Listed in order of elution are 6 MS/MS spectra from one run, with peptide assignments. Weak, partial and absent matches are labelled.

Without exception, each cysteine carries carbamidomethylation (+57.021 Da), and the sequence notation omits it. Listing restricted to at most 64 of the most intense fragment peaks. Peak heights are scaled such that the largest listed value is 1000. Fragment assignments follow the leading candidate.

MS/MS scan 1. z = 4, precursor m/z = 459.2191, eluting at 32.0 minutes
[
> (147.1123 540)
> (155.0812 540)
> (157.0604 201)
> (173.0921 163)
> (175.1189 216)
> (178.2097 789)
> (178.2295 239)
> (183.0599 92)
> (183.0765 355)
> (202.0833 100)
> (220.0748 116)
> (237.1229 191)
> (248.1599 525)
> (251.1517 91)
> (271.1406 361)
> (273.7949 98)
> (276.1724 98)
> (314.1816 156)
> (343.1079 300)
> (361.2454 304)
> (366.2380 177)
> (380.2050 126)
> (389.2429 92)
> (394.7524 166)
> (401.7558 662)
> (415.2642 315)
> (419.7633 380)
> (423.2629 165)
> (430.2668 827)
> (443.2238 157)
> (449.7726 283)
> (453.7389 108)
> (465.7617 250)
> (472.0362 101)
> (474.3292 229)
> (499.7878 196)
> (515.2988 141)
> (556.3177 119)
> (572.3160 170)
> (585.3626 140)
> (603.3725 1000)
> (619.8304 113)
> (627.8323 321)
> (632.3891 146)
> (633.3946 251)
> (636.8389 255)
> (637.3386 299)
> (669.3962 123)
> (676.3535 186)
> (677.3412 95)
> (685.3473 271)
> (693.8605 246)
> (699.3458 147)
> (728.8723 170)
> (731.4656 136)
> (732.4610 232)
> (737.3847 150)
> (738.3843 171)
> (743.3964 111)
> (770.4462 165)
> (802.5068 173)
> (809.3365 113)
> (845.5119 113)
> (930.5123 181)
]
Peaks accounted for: 147.1123 -> y1 +K, 930.5123 -> y6, 465.7617 -> y6²⁺, 515.2988 -> y7²⁺ +V, 572.3160 -> y8²⁺ +N, 636.8389 -> y9²⁺ +E, 693.8605 -> y10²⁺ +N, 737.3847 -> y11²⁺ +S, 627.8323 -> y9-H2O²⁺, 685.3473 -> y10-NH3²⁺, 728.8723 -> y11-NH3²⁺, 183.0765 -> b2-H2O, 343.1079 -> b3-H2O, 173.0921 -> a2, 637.3386 -> y9²⁺ M+1
Proposed sequence: EACSNENVHKEFK(gg)K, uncertain or EACSNENVHK(gg)EFKK, uncertain
Too few site-determining ions to place the modification firmly.
Measured neutral mass: 1832.847 Da

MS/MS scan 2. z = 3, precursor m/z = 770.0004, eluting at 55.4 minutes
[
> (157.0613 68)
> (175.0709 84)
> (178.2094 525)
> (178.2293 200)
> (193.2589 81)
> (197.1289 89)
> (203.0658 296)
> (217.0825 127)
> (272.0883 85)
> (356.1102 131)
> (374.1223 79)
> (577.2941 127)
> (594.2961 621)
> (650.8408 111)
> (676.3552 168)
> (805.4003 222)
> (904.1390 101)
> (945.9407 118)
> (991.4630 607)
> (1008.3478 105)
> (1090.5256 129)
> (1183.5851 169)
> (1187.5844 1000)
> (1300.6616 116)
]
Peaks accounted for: 577.2941 -> y3 +CK(gg)R, 676.3552 -> y4 +V, 805.4003 -> y5 +E, 991.4630 -> y7 +GE, 1090.5256 -> y8 +V, 1187.5844 -> y9 +P, 594.2961 -> y9²⁺, 1300.6616 -> y10 +L, 650.8408 -> y10²⁺, 203.0658 -> b2 +SD, 272.0883 -> b3-H2O, 175.0709 -> a2, 197.1289 -> internal PV, 217.0825 -> internal SE, 356.1102 -> internal EED-H2O, 374.1223 -> internal EED
Proposed sequence: SDSESEEEDLPVGEEVCK(gg)R, probable
Measured neutral mass: 2306.979 Da

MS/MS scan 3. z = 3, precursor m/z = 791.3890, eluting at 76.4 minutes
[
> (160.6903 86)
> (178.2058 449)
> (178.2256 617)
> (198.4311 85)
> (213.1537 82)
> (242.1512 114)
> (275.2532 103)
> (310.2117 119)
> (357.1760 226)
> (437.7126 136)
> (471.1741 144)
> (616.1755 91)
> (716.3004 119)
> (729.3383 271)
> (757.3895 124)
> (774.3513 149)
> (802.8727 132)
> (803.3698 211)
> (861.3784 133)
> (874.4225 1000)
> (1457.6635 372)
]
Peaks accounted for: 874.4225 -> y6, 437.7126 -> y6²⁺, 1457.6635 -> y11, 729.3383 -> y11²⁺, 802.8727 -> y12²⁺ +F, 242.1512 -> b2 +LQ, 357.1760 -> b3 +D, 471.1741 -> internal PEDE, 803.3698 -> y12²⁺ M+1
Proposed sequence: LQDLAGGIFPEDEIPEK(gg)ACR, probable
Measured neutral mass: 2371.145 Da

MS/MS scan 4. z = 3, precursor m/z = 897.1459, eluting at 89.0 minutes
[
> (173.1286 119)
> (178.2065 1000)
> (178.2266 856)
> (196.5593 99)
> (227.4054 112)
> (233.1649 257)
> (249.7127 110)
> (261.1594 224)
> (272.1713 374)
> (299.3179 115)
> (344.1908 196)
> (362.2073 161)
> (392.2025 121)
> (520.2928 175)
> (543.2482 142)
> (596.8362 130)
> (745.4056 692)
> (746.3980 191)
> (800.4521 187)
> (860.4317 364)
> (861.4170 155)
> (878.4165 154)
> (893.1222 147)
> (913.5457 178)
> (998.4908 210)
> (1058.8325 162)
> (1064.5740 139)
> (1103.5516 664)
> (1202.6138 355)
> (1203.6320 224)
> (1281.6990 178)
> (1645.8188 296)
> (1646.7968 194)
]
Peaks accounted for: 520.2928 -> y3 +K(gg)MK, 745.4056 -> y5 +PQ, 860.4317 -> y6 +D, 1103.5516 -> y9 +GSV, 1202.6138 -> y10 +V, 1645.8188 -> y14, 261.1594 -> b2 +IF, 362.2073 -> b3 +T, 800.4521 -> b7-H2O, 913.5457 -> b8-H2O, 233.1649 -> a2
Proposed sequence: IFTLETILISNNQVGSVDPQK(gg)MK, probable
Measured neutral mass: 2688.416 Da

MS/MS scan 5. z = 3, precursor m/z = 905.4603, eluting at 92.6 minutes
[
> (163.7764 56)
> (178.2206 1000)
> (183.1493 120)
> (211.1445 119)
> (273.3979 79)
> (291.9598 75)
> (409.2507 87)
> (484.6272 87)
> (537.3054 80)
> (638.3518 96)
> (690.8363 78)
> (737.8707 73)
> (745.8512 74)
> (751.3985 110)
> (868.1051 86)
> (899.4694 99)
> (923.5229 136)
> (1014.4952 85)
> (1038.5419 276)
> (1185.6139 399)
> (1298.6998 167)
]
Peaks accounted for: 409.2507 -> y3 +YVK, 537.3054 -> y4 +Q, 638.3518 -> y5 +T, 923.5229 -> y8 +ATL, 1038.5419 -> y9 +D, 1185.6139 -> y10 +F, 1298.6998 -> y11 +L, 211.1445 -> b2 +LP, 1014.4952 -> b10, 183.1493 -> a2, 899.4694 -> precursor-H2O³⁺
Proposed sequence: LPLSTTSNEACK(gg)LFDATLTQYVK, probable
Measured neutral mass: 2713.359 Da

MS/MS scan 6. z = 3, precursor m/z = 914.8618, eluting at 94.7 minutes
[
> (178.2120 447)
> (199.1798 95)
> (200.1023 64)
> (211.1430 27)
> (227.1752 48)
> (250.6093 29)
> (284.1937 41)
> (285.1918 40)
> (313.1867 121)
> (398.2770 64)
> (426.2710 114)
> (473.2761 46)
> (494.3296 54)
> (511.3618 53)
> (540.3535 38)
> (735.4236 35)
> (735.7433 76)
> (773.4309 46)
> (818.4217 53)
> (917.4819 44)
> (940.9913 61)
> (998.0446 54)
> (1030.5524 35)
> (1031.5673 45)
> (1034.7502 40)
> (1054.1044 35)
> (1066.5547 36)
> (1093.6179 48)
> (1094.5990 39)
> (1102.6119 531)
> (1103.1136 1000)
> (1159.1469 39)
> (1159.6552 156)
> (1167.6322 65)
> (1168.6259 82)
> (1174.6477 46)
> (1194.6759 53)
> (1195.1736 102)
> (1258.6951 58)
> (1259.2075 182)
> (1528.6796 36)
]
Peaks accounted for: 818.4217 -> y7, 917.4819 -> y8 +V, 1030.5524 -> y9 +L, 1167.6322 -> y10 +H, 940.9913 -> y15²⁺, 1054.1044 -> y17²⁺ +LL, 1102.6119 -> y18²⁺ +P, 1159.1469 -> y19²⁺ +L, 1194.6759 -> y20²⁺ +A, 1258.6951 -> y22²⁺ +GA, 227.1752 -> b2 +LL, 284.1937 -> b3 +G, 426.2710 -> b5 +AA, 1093.6179 -> y18-H2O²⁺, 199.1798 -> a2, 398.2770 -> a5, 200.1023 -> internal GAA, 313.1867 -> internal LGAA, 1103.1136 -> y18²⁺ M+1, 1168.6259 -> y10 M+1, 1195.1736 -> y20²⁺ M+1
Proposed sequence: LLGAALPLLTK(gg)EQLHLVMQGDVIR, probable
Measured neutral mass: 2741.564 Da

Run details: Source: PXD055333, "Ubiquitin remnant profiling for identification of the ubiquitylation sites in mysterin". Sample source (organism): Homo sapiens. Conditions of this sample: strain: HEK293T; material: cells; genotype: mysterin RING finger mutant (H4014N) overexpression; extract: K-ε-GG ubiquitin remnant peptide enrichment. Protease for the digest: trypsin. Fragmentation: HCD; instrument: Orbitrap Fusion Lumos.